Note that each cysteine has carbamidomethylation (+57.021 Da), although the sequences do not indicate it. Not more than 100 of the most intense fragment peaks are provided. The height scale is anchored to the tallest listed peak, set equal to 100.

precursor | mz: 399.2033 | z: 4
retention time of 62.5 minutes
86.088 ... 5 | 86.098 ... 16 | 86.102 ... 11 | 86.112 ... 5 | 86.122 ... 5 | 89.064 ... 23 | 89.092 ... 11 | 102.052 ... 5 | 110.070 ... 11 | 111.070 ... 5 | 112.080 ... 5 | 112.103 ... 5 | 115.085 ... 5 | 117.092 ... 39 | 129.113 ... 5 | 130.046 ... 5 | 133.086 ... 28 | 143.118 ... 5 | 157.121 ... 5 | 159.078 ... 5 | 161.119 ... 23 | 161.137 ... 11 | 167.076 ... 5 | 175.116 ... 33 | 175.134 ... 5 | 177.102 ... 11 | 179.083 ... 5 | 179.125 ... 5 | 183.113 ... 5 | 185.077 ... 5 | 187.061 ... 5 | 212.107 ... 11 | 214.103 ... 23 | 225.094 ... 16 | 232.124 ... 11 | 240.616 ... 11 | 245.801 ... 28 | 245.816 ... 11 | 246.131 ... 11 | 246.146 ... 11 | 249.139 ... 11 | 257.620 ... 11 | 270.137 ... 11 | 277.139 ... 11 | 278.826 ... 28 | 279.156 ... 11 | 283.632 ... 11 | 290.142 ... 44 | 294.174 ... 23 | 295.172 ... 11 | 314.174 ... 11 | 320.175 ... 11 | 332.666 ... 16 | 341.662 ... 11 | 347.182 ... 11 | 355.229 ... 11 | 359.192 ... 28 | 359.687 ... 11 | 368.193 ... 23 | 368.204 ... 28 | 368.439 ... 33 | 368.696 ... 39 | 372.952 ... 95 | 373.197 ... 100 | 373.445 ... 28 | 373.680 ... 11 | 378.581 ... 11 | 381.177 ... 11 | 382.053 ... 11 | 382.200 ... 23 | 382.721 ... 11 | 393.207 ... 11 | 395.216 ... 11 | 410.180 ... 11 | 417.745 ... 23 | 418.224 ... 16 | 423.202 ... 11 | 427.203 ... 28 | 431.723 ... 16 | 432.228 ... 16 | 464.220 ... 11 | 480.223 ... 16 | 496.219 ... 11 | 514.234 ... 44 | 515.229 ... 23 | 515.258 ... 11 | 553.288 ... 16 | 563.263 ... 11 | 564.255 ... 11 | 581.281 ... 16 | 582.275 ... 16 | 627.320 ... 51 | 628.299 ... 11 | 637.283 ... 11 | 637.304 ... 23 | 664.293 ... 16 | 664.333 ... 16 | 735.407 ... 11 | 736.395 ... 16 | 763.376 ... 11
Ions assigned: none made
Possible sequences: no peptide assigned
Measured neutral mass: 1592.784 Da

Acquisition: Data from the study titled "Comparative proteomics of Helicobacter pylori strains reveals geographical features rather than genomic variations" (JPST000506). The sample: organism: Helicobacter pylori. The proteins were cleaved with trypsin.